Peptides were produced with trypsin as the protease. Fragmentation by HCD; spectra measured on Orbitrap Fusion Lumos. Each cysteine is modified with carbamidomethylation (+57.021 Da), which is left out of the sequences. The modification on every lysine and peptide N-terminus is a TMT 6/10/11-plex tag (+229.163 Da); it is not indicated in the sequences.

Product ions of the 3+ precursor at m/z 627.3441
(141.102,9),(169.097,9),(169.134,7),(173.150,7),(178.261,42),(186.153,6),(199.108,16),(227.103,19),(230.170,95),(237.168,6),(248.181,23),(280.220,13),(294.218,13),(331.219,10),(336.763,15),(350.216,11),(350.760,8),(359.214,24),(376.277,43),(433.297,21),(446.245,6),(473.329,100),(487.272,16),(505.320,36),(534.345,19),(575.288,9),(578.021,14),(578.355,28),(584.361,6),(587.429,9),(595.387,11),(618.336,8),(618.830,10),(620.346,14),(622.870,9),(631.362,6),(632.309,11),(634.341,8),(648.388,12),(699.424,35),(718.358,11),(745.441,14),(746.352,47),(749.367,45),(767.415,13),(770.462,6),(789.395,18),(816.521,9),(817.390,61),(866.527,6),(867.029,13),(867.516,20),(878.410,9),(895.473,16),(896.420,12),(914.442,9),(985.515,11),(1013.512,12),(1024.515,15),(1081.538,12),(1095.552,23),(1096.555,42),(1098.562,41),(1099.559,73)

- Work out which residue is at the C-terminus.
  That is lysine (K).

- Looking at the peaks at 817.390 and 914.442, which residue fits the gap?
  The gap amounts to 97.052; the matching residue is proline (P) at residue mass 97.053.

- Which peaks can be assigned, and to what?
  - 376.277: y1 +K
- 473.329: y2 +P
- 237.168: y2 2+
- 699.424: y4 +PE
- 350.216: y4 2+
- 770.462: y5 +A
- 867.516: y6 +P
- 446.245: b2 +SE
- 575.288: b3 +E
- 632.309: b4 +G
- 746.352: b5 +N
- 817.390: b6 +A
- 914.442: b7 +P
- 1013.512: b8 +V
- 584.361: y3-H2O
- 718.358: a5
- 789.395: a6
- 985.515: a8
- 230.170: cleaved tag

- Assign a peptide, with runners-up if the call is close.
  SEEGNAPVPAPEPK (0.99)

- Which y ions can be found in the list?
  y1, y2, y4, y5 and y6.